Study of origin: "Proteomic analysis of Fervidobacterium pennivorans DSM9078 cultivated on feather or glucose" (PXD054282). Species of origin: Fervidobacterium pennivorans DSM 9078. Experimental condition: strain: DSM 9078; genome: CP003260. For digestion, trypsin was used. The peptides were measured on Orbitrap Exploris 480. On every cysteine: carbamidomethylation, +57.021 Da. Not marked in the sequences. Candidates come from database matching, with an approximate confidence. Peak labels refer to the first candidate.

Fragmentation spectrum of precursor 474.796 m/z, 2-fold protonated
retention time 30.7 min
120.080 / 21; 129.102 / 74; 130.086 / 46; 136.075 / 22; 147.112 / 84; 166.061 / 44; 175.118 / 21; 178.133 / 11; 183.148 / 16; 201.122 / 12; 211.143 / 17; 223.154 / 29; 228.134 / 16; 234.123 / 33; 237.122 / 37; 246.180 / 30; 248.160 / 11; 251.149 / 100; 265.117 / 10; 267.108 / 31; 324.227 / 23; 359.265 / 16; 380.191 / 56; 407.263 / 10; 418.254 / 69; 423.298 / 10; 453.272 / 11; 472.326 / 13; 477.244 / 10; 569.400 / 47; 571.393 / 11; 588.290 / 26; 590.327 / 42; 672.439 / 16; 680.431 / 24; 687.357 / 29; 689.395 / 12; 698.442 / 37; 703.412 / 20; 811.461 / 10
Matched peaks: 147.11: y1+, 246.18: y2+, 359.27: y3+, 569.40: y5+, 698.44: y6+, 418.25: y7++, 251.15: b2+, 380.19: b3+, 477.24: b4+, 590.33: b5+, 703.41: b6+, 129.10: y1-H2O+, 130.09: y1-NH3+, 680.43: y6-H2O+, 223.15: a2+, 183.15: int. PI-CO, 211.14: int. PI, 267.11: int. HE, 324.23: int. PIL, 423.30: int. PILV, 453.27: int. EPIL
Peptide matches: {"LHEPILVK": "confident"}
Modifications: none
Elemental formula: C45H77N11O11
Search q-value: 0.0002
Neutral mass: 947.577 Da
Stretches of unproven order: none